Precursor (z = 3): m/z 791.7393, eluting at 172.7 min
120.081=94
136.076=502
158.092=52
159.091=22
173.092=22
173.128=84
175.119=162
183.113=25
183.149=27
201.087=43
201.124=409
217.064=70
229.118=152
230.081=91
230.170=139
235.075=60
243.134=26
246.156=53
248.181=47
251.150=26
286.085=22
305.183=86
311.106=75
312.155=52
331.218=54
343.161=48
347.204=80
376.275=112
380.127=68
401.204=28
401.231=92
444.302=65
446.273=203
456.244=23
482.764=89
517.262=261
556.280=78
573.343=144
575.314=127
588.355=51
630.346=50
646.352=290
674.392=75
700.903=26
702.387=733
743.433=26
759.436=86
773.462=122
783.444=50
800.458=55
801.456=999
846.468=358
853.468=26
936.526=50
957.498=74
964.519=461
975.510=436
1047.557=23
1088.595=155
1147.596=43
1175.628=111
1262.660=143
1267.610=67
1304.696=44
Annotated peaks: 175.119 y(1) +R, 246.156 y(2) +A, 347.204 y(3) +T, 446.273 y(4) +V, 575.314 y(5) +E, 646.352 y(6) +A, 759.436 y(7) +L, 846.468 y(8) +S, 975.510 y(9) +E, 1088.595 y(10) +I, 1175.628 y(11) +S, 1262.660 y(12) +S, 331.218 b(1) +(+229.16)-T, 444.302 b(2) +I, 573.343 b(3) +E, 702.387 b(4) +E, 801.456 b(5) +V, 964.519 b(6) +Y, 158.092 y(1)-NH3, 957.498 y(9)-H2O, 783.444 b(5)-H2O, 1047.557 b(7)-CH4SO, 1267.610 b(9)-H2O, 674.392 a(4), 773.462 a(5), 936.526 a(6), 173.092 internal TA, 173.128 internal SI-CO, 183.113 internal SI-H2O, 201.087 internal AE, 201.124 internal SI, 217.064 internal M(+15.99)S-H2O, 229.118 internal EV, 235.075 internal M(+15.99)S, 243.134 internal IE, 311.106 internal YM(+15.99), 401.204 internal ESLA, 136.076 imm. Y, 230.170 intact tag
Top hit: (+229.16)-TIEEVYM(+15.99)SSIESLAEVTAR
Posterior probability: 0.99
Modifications: a TMT 6/10/11-plex tag on the N-terminus and oxidation on M7; Molecular formula: C99[13C]4H170N23[15N]O37S; Monoisotopic mass: 2372.1984 Da; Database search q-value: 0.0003; Protein match: Protein NOXP20 (FAM114A1, Q8IWE2); Residues: 439-457; Order not shown by the fragments: none

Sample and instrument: The biological source of the sample is Homo sapiens. The sample: material: lung tissue; clinical group: never-smoker lung adenocarcinoma without EGFR or ALK alteration; extract: tryptic peptides, high-pH reversed-phase fraction, global proteome; fraction: 10. Protease for the digest: trypsin. These are HCD spectra acquired on Q Exactive.